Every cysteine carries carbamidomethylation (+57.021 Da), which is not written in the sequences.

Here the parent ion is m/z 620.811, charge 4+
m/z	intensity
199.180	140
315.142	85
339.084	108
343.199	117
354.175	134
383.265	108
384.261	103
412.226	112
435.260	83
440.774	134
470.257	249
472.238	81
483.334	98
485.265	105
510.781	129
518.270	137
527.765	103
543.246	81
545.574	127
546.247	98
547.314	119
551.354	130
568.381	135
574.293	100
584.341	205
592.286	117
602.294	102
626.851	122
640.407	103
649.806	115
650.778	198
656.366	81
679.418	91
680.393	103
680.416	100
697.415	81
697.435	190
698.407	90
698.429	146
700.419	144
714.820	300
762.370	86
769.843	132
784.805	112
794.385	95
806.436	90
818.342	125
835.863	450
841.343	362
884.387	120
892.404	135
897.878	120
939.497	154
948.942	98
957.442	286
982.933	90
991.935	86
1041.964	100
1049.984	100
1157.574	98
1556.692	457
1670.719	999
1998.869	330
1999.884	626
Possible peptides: {"IIGVVSQINEEDEDPSKDDIHK": 0.90}
Modified residues: none
Calculated mass: 2479.2078 Da
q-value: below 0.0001
Source protein: Lon protease (lon, A5FG89)
Position in protein: 82-103
Taxon: Flavobacterium johnsoniae
Observed mass: 2479.215 Da
Peaks accounted for: y(14) (1670.719); y(17) 13C (1999.884); y(13) (1556.692); y(14)++ (835.863); y(17) (1998.869); y(8)++ (470.257); y(8) (939.497); a(2) (199.180); y(15)++ (892.404); y(13)-H2O++ (769.843); b(6)-H2O (551.354); internal GVVS (343.199); y(10)++ (592.286); y(11)++ (649.806); b(4) (383.265); y(9)++ (527.765); b(7)-NH3 (680.393); b(7)-H2O (679.418); internal PSKDD (543.246); b(7) (697.415)

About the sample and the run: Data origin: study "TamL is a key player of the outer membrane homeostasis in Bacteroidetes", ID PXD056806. Taxon: Flavobacterium johnsoniae. Experimental condition: medium: CYE medium. Proteolysis: trypsin. Mass spectrometer: timsTOF Pro.